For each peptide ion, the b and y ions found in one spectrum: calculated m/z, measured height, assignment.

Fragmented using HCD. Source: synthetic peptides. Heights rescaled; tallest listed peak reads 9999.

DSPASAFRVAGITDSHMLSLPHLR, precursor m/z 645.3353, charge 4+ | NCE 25
175.119 : 142 <y1> / 203.066 : 2707 <b2> / 261.661 : 172 <y4^2> / 300.119 : 184 <b3> / 371.156 : 280 <b4> / 466.235 : 156 <b9^2> / 469.578 : 184 <y12^3> / 501.754 : 182 <b10^2> /
522.315 : 1148 <y4> / 595.827 : 3274 <y10^2> / 635.016 : 1400 <y17^3> / 637.330 : 737 <b13^2> / 653.340 : 257 <y11^2> / 684.039 : 978 <y18^3> / 703.864 : 343 <y12^2> / 707.718 : 1123 <y19^3> /
722.431 : 226 <y6> / 736.728 : 3569 <y20^3> / 760.406 : 3022 <y13^2> / 760.407 : 3022 <y21^3> / 788.917 : 980 <y14^2> / 792.758 : 9999 <y22^3> / 824.435 : 370 <y15^2> / 835.515 : 388 <y7>

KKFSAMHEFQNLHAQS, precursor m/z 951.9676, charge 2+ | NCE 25
257.197 : 438 <b2> / 404.266 : 470 <b3> / 442.204 : 1961 <y4> / 669.331 : 469 <y6> / 693.375 : 1141 <b6> / 731.369 : 642 <b12^2> / 799.898 : 5371 <b13^2> / 823.873 : 1931 <y14^2> /
830.434 : 1296 <b7> / 835.417 : 6113 <b14^2> / 887.920 : 2236 <y15^2> / 899.446 : 9999 <b15^2> / 944.458 : 1310 <y8> / 959.477 : 939 <b8> / 1073.501 : 705 <y9> / 1210.560 : 717 <y10>

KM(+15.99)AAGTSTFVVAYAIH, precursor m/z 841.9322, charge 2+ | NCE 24
156.077 : 9999 <y1> / 269.161 : 2644 <y2> / 276.138 : 1033 <b2> / 340.198 : 1451 <y3> / 347.175 : 448 <b3> / 418.212 : 676 <b4> / 475.233 : 304 <b5> / 503.261 : 1073 <y4> /
505.752 : 476 <b10^2> / 555.287 : 1058 <b11^2> / 574.298 : 1448 <y5> / 576.281 : 457 <b6> / 590.805 : 1922 <b12^2> / 672.337 : 1765 <b13^2> / 673.367 : 822 <y6> / 707.855 : 1846 <b14^2> /
764.397 : 368 <b15^2> / 772.435 : 322 <y7> / 777.885 : 1124 <y15^2> / 919.504 : 406 <y8> / 1010.498 : 781 <b10> / 1020.551 : 341 <y9> / 1107.583 : 501 <y10> / 1109.566 : 836 <b11> /
1180.603 : 698 <b12> / 1208.631 : 356 <y11> / 1265.652 : 1083 <y12> / 1336.690 : 476 <y13> / 1343.666 : 611 <b13> / 1407.727 : 765 <y14> / 1414.703 : 885 <b14> / 1527.788 : 869 <b15>

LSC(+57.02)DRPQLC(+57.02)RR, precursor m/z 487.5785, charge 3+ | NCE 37
166.114 : 127 <y2^2> / 175.119 : 9999 <y1> / 201.123 : 734 <b2> / 246.129 : 121 <y3^2> / 331.220 : 211 <y2> / 415.227 : 2142 <y6^2> / 476.181 : 135 <b4> / 493.277 : 1774 <y7^2> /
630.806 : 1061 <y9^2> / 632.282 : 274 <b5> / 643.808 : 286 <b10^2> / 674.322 : 2964 <y10^2> / 732.393 : 154 <y5>

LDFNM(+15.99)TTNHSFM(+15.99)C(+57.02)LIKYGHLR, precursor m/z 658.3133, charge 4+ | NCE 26
175.119 : 634 <y1> / 229.118 : 2651 <b2> / 288.203 : 194 <y2> / 323.177 : 93 <y5^2> / 387.218 : 218 <y9^3> / 387.224 : 218 <y6^2> / 482.283 : 330 <y4> / 597.964 : 296 <y14^3> /
631.647 : 449 <y15^3> / 645.347 : 721 <y5> / 665.329 : 1251 <y16^3> / 714.341 : 1451 <y17^3> / 727.376 : 290 <y11^2> / 752.355 : 3459 <y18^3> / 770.892 : 890 <y12^2> / 773.442 : 800 <y6> /
801.378 : 9999 <y19^3> / 839.421 : 514 <y13^2> / 839.721 : 7953 <y20^3> / 886.526 : 192 <y7> / 997.490 : 429 <y16^2>

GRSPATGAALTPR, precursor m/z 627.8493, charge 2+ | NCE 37
175.119 : 3383 <y1> / 214.130 : 6606 <b2> / 272.172 : 4563 <y2> / 301.162 : 5073 <b3> / 349.683 : 1448 <b8^2> / 373.219 : 1205 <y3> / 385.201 : 1485 <b9^2> / 441.743 : 380 <b10^2> /
469.252 : 1311 <b5> / 477.772 : 1659 <y10^2> / 486.303 : 911 <y4> / 492.267 : 844 <b11^2> / 521.288 : 317 <y11^2> / 557.341 : 1473 <y5> / 570.299 : 1044 <b6> / 627.321 : 7011 <b7> /
685.399 : 4509 <y7> / 698.358 : 2246 <b8> / 769.395 : 6083 <b9> / 786.447 : 5463 <y8> / 857.484 : 2734 <y9> / 882.479 : 2903 <b10> / 954.537 : 9999 <y10> / 983.527 : 3423 <b11> /
1041.569 : 6127 <y11> / 1080.580 : 387 <b12>

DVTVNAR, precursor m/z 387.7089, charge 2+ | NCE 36
175.119 : 3740 <y1> / 215.103 : 1376 <b2> / 230.137 : 135 <y4^2> / 246.156 : 1244 <y2> / 316.150 : 287 <b3> / 360.199 : 3405 <y3> / 459.267 : 2771 <y4> / 560.315 : 9999 <y5> /
659.383 : 305 <y6>

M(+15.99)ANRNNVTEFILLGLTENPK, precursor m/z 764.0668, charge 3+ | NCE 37
147.113 : 1495 <y1> / 219.080 : 430 <b2> / 244.166 : 7651 <y2> / 358.208 : 4067 <y3> / 359.158 : 3188 <b6^2> / 408.693 : 3300 <b7^2> / 459.217 : 2856 <b8^2> / 487.251 : 1865 <y4> /
523.738 : 5175 <b9^2> / 588.299 : 2837 <y5> / 597.272 : 2259 <b10^2> / 603.267 : 393 <b5> / 653.814 : 262 <b11^2> / 701.383 : 1778 <y6> / 717.310 : 2544 <b6> / 758.404 : 9999 <y7> /
816.378 : 2971 <b7> / 871.488 : 3913 <y8> / 917.426 : 914 <b8> / 984.572 : 2148 <y9> / 1046.468 : 6078 <b9> / 1097.656 : 315 <y10> / 1193.537 : 3650 <b10> / 1306.621 : 714 <b11>

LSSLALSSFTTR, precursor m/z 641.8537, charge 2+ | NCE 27
175.119 : 239 <y1> / 201.123 : 2190 <b2> / 276.167 : 312 <y2> / 288.155 : 1394 <b3> / 377.214 : 522 <y3> / 401.239 : 590 <b4> / 441.738 : 111 <y8^2> / 472.277 : 2085 <b5> /
524.283 : 1165 <y4> / 541.796 : 183 <y10^2> / 585.361 : 476 <b6> / 611.315 : 3000 <y5> / 672.393 : 205 <b7> / 698.347 : 9999 <y6> / 759.425 : 80 <b8> / 811.431 : 9091 <y7> /
882.468 : 9032 <y8> / 906.493 : 80 <b9> / 995.552 : 1446 <y9> / 1082.584 : 2422 <y10> / 1169.616 : 1056 <y11>

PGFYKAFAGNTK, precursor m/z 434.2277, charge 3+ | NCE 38
147.113 : 3957 <y1> / 155.081 : 9999 <b2> / 248.160 : 4419 <y2> / 302.150 : 8359 <b3> / 319.169 : 181 <y6^2> / 332.676 : 679 <b6^2> / 362.203 : 1673 <y3> / 418.735 : 773 <y8^2> /
419.225 : 6054 <y4> / 465.213 : 1399 <b4> / 490.262 : 8739 <y5> / 593.308 : 496 <b5> / 637.330 : 4831 <y6> / 664.345 : 434 <b6> / 708.367 : 5512 <y7> / 836.462 : 1805 <y8> /
999.526 : 460 <y9>

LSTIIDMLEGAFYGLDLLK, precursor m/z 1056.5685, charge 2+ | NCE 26
147.113 : 755 <y1> / 260.197 : 912 <y2> / 302.171 : 1223 <b3> / 373.281 : 972 <y3> / 415.255 : 3899 <b4> / 488.308 : 1681 <y4> / 528.339 : 1044 <b5> / 601.392 : 298 <y5> /
643.366 : 1163 <b6> / 658.413 : 2534 <y6> / 774.407 : 1899 <b7> / 821.477 : 2934 <y7> / 887.491 : 1102 <b8> / 968.545 : 4174 <y8> / 1016.533 : 792 <b9> / 1039.582 : 2264 <y9> /
1073.555 : 684 <b10> / 1096.604 : 9999 <y10> / 1144.592 : 809 <b11> / 1225.646 : 7890 <y11> / 1291.660 : 223 <b12> / 1338.730 : 5117 <y12> / 1469.771 : 2181 <y13> / 1584.798 : 3921 <y14> /
1697.882 : 1741 <y15>